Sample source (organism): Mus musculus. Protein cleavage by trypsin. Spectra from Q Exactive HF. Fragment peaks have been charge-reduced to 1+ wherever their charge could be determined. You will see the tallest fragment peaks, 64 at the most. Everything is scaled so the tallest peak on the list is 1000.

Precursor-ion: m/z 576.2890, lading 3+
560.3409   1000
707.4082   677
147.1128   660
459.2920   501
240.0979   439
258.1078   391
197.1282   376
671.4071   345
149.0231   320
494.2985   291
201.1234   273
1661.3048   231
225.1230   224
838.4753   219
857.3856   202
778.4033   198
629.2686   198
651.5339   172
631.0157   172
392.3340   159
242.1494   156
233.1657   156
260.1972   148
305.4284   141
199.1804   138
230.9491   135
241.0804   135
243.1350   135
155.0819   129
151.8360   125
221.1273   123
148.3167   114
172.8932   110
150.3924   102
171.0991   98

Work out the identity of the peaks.
y1 +K = 147.1128 | y5 = 459.2920 | y6 +T = 560.3409 | y7 +F = 707.4082 | b2 +EL = 243.1350 | b7 = 857.3856 | y2-NH3 = 201.1234 | b2-H2O = 225.1230 | int(EQ-H2O) = 240.0979 | int(GAL) = 242.1494 | int(EQ) = 258.1078

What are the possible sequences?
ELEQEVEYFTGALAK (very strong)

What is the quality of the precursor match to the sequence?
The m/z should be 576.2893 in theory, so the error is -0.6 ppm.